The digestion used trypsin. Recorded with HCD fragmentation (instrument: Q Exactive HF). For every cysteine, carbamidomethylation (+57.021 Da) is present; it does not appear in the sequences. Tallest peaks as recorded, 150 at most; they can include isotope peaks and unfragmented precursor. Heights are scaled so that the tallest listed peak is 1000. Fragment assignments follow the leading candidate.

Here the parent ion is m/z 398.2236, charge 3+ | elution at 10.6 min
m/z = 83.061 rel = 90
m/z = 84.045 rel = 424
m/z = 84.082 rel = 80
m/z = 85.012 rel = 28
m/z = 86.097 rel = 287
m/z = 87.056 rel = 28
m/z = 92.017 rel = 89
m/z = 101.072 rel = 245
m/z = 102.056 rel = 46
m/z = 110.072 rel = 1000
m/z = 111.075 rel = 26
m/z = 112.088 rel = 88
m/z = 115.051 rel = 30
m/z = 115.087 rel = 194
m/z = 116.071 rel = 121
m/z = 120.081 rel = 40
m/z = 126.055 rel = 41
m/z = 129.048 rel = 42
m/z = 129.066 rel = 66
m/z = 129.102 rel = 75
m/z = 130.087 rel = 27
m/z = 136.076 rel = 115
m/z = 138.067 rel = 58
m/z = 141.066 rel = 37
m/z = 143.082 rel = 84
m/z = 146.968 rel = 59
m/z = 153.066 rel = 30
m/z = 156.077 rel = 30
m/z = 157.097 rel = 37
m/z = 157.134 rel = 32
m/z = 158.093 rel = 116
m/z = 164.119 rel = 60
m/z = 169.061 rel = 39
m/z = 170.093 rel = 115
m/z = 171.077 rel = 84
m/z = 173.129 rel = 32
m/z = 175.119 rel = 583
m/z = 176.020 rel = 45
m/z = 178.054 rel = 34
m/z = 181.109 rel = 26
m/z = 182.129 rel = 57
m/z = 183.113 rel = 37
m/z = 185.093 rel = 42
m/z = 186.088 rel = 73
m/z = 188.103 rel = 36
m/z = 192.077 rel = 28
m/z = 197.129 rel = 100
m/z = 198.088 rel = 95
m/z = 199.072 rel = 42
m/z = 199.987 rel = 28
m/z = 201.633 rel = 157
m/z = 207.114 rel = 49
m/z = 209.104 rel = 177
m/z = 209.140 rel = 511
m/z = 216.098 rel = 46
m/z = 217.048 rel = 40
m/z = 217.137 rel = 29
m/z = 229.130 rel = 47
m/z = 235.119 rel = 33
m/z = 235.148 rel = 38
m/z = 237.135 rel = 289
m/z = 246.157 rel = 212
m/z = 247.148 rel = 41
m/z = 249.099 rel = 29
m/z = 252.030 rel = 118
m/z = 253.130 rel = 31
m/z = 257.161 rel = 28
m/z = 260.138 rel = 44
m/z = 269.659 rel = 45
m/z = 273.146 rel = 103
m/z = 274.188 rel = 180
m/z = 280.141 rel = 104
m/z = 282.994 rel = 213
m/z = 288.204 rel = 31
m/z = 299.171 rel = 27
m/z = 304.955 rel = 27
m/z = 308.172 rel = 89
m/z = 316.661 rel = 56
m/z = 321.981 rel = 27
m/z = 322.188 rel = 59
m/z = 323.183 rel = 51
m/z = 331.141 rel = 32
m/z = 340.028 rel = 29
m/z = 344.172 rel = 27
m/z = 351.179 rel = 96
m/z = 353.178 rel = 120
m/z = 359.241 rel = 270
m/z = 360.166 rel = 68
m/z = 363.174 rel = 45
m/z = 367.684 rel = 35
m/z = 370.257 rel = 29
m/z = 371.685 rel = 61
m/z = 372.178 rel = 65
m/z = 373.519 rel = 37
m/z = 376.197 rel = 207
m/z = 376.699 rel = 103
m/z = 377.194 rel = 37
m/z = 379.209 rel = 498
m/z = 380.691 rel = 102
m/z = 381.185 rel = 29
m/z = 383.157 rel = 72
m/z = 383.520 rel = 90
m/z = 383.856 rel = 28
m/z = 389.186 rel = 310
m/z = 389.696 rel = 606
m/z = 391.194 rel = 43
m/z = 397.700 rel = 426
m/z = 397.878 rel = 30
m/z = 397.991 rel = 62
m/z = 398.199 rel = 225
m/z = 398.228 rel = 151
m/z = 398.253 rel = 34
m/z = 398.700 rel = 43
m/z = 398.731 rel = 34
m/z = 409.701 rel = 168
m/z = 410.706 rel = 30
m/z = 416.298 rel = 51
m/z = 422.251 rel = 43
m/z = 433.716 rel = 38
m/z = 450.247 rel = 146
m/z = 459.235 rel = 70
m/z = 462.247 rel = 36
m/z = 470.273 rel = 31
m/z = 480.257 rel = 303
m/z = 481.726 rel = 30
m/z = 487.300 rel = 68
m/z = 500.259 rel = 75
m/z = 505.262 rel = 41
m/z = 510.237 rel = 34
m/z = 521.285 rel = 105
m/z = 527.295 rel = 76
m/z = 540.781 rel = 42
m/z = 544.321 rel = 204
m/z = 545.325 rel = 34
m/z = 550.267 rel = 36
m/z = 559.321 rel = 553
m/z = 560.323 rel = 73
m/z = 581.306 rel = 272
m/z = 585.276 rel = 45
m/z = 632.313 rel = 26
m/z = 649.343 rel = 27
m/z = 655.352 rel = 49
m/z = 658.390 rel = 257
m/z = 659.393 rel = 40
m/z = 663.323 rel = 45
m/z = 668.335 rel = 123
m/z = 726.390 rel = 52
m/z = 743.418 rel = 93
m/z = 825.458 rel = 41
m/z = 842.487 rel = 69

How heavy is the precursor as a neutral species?
It comes to 1191.649 Da, via (m/z − 1.00728) × 3.

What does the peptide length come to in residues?
It contains 12 residues.

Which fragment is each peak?
175.119 -> y1, 246.157 -> y2, 359.241 -> y3, 487.300 -> y4, 544.321 -> y5, 743.418 -> y7, 842.487 -> y8, 143.082 -> b2, 351.179 -> b4, 450.247 -> b5, 521.285 -> b6, 649.343 -> b7, 158.093 -> y1-NH3, 229.130 -> y2-NH3, 470.273 -> y4-NH3, 527.295 -> y5-NH3, 655.352 -> y6-NH3, 726.390 -> y7-NH3, 825.458 -> y8-NH3, 632.313 -> b7-NH3, 316.661 -> b7-NH3(2+), 115.087 -> a2, 323.183 -> a4, 422.251 -> a5, 280.141 -> int(AAH), 299.171 -> int(VAQ), 308.172 -> int(AHV), 379.209 -> int(AAHV), 84.045 -> imm Q-NH3, 86.097 -> imm L/I, 101.072 -> imm Q, 110.072 -> imm H, 112.088 -> imm R-NH3, 111.075 -> imm H M+1, 545.325 -> y5 M+1

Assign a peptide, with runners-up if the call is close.
AAAHVAQGQIAR (99%)

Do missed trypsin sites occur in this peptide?
None present.

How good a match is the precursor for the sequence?
Calculated m/z 398.2230 implies an error of +1.4 ppm.

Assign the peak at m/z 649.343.
At m/z 649.343: b7, corresponding to the first 7 residues (AAAHVAQ), charge 1+.